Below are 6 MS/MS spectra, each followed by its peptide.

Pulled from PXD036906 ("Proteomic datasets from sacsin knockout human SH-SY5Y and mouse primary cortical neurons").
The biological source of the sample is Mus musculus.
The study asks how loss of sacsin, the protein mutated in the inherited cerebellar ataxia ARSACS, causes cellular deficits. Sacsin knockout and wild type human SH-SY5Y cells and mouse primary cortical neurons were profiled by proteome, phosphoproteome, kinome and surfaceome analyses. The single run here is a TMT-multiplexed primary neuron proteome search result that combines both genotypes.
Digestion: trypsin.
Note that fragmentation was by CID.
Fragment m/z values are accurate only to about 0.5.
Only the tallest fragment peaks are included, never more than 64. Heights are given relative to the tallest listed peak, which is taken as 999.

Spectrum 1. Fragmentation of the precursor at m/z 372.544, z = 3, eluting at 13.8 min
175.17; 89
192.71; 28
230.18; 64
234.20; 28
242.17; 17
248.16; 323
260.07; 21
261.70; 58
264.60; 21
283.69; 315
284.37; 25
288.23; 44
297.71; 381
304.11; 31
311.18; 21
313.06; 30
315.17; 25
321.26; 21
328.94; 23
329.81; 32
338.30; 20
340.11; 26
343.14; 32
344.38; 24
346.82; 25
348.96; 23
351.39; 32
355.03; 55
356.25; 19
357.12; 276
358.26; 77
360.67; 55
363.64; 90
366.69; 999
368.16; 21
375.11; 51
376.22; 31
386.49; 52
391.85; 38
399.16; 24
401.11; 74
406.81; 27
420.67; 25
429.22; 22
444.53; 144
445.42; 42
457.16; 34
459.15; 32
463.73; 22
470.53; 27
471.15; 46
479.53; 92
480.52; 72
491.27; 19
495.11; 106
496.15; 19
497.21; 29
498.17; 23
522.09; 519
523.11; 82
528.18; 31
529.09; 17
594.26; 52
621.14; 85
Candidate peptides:
1. [TMT6plex]-HQVFAER - highly likely
Monoisotopic mass: 1114.6086 Da | Protein: Endonuclease/exonuclease/phosphatase family domain-containing protein 1 (Eepd1, Q3TGW2) | Residues: 193-199
Annotated peaks: 175.17 = y1; 248.16 = b2 2+; 297.71 = b3 2+; 304.11 = y2; 357.12 = y3-H2O; 358.26 = y3-H2O isotope; 366.69 = parent-H2O 3+; 495.11 = b2; 496.15 = b2 isotope; 522.09 = y4; 523.11 = y4 isotope; 594.26 = b3; 621.14 = y5

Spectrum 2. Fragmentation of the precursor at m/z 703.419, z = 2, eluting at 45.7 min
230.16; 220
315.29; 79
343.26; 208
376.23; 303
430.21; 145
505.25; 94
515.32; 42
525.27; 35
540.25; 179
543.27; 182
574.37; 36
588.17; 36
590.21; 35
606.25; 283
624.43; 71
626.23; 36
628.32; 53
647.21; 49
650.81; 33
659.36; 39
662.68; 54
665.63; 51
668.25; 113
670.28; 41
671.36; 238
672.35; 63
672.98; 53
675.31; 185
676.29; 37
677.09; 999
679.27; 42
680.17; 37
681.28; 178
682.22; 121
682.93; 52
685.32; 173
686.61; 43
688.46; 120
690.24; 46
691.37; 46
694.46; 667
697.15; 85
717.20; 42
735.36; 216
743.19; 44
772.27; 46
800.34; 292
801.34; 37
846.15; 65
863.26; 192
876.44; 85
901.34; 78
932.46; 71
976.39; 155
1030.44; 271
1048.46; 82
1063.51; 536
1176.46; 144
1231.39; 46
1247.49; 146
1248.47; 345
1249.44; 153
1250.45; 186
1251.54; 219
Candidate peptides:
1. [TMT6plex]-LSLQETEK[TMT6plex] - almost certain
Monoisotopic mass: 1404.8230 Da | Protein: Protein GPR108 (Gpr108, Q91WD0) | Residues: 71-78
Annotated peaks: 315.29 = a1; 343.26 = b1; 376.23 = y1; 430.21 = b2; 505.25 = y2; 515.32 = a3; 525.27 = b3-H2O; 543.27 = b3; 606.25 = y3; 671.36 = b4; 672.35 = b4 isotope; 694.46 = parent-H2O 2+; 735.36 = y4; 800.34 = b5; 801.34 = b5 isotope; 863.26 = y5; 901.34 = b6; 976.39 = y6; 1030.44 = b7; 1063.51 = y7

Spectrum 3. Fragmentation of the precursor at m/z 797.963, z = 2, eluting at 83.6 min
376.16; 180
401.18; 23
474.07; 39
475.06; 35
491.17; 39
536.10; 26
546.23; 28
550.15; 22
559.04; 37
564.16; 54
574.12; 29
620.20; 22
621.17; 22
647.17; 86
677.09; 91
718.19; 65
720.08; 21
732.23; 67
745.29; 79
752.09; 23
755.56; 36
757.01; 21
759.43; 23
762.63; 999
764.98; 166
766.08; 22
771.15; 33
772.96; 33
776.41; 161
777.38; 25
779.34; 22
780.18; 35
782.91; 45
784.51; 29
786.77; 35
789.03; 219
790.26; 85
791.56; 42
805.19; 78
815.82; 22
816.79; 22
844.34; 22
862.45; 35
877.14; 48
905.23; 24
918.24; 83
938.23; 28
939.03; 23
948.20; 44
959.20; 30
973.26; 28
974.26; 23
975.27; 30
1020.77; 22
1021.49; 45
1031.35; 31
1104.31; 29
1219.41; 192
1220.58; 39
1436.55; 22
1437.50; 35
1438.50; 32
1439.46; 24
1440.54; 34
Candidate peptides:
1. [TMT6plex]-GNYILSAGVDK[TMT6plex] - almost certain
Monoisotopic mass: 1593.9132 Da | Protein: F-box-like/WD repeat-containing protein TBL1X (Tbl1x, Q9QXE7) | Residues: 291-301
Annotated peaks: 376.16 = y1; 401.18 = b2; 474.07 = y2-NH3; 491.17 = y2; 536.10 = a3; 564.16 = b3; 647.17 = y4; 677.09 = b4; 718.19 = y5; 789.03 = parent-H2O 2+; 805.19 = y6; 877.14 = b6; 918.24 = y7; 948.20 = b7; 1031.35 = y8; 1104.31 = b9; 1219.41 = b10; 1220.58 = b10 isotope

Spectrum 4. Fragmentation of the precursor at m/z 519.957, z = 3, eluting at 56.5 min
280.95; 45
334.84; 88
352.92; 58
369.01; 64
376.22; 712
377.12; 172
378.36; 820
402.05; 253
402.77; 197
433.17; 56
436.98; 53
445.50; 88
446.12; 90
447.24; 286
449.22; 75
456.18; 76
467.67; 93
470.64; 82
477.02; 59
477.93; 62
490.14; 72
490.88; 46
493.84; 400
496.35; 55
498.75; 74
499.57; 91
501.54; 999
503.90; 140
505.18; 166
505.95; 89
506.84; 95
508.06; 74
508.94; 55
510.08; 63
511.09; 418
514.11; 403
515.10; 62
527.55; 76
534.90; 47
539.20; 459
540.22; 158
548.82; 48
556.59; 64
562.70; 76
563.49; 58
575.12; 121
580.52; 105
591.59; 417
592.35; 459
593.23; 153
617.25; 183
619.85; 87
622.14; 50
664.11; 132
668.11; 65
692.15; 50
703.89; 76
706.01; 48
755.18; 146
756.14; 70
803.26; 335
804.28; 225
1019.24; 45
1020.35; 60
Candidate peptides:
1. [TMT6plex]-VYDPVSEYK[TMT6plex] - highly likely
Monoisotopic mass: 1556.8492 Da | Protein: Phosphatidylinositol-3-phosphate phosphatase MTMR1 (Mtmr1, Q9Z2C4) | Residues: 233-241
Annotated peaks: 334.84 = y3 2+; 376.22 = y1; 377.12 = y1 isotope; 378.36 = y4 2+; 402.05 = b5 2+; 446.12 = b6 2+; 510.08 = b7 2+; 514.11 = parent-H2O 3+; 539.20 = y2; 540.22 = y2 isotope; 591.59 = b8 2+; 668.11 = y3; 755.18 = y4; 756.14 = y4 isotope; 803.26 = b5; 804.28 = b5 isotope

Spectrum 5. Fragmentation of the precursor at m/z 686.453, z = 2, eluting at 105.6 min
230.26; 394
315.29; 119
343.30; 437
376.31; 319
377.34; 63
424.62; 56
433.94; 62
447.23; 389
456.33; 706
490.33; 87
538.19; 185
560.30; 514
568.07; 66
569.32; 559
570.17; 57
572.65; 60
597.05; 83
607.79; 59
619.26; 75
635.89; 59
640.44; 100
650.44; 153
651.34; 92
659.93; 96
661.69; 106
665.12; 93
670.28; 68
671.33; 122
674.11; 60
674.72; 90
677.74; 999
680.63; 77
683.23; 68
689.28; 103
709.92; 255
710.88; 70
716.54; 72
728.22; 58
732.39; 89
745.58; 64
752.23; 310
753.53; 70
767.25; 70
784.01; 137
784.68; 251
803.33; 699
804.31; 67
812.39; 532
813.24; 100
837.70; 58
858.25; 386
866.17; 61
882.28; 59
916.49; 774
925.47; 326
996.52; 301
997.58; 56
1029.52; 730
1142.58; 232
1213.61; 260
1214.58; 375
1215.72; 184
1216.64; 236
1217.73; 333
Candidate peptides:
1. [TMT6plex]-LLLNELAK[TMT6plex] - almost certain
Monoisotopic mass: 1370.8903 Da | Protein: Microtubule cross-linking factor 2 (Mtcl2, E1U8D0) | Residues: 535-542
Annotated peaks: 315.29 = a1; 343.30 = b1; 376.31 = y1; 377.34 = y1 isotope; 447.23 = y2; 456.33 = b2; 560.30 = y3; 569.32 = b3; 570.17 = b3 isotope; 671.33 = y4-H2O; 677.74 = parent-H2O 2+; 683.23 = b4; 689.28 = y4; 803.33 = y5; 804.31 = y5 isotope; 812.39 = b5; 813.24 = b5 isotope; 916.49 = y6; 925.47 = b6; 996.52 = b7; 997.58 = b7 isotope; 1029.52 = y7

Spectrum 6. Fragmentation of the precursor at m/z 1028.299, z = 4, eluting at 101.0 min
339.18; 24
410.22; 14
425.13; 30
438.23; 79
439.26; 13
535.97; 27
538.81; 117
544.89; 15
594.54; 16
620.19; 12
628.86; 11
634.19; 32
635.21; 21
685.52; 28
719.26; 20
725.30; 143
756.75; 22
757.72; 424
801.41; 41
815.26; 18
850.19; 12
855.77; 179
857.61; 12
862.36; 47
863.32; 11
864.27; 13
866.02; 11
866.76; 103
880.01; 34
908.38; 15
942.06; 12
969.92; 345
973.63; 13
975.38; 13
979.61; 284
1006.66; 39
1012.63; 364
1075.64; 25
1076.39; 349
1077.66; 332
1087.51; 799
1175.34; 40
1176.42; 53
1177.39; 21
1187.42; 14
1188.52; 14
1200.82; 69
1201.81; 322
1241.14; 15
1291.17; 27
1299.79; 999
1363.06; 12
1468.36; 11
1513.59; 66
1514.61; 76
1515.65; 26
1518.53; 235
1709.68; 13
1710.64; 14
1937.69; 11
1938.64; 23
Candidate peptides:
1. [TMT6plex]-AASAFFTYVSLNQEGK[TMT6plex]PMPVPQLVPETEDEK[TMT6plex] - highly likely
Monoisotopic mass: 4109.1640 Da | Protein: Cytosolic acyl coenzyme A thioester hydrolase (Acot7, Q91V12) | Residues: 326-356
Annotated peaks: 339.18 = b5 2+; 538.81 = y7 2+; 757.72 = y11 2+; 855.77 = y13 2+; 880.01 = b14 2+; 969.92 = y15 2+; 979.61 = y6; 1076.39 = y7; 1087.51 = b16 2+; 1175.34 = y8; 1176.42 = y17 2+; 1200.82 = b18 2+; 1513.59 = y11; 1514.61 = y11 isotope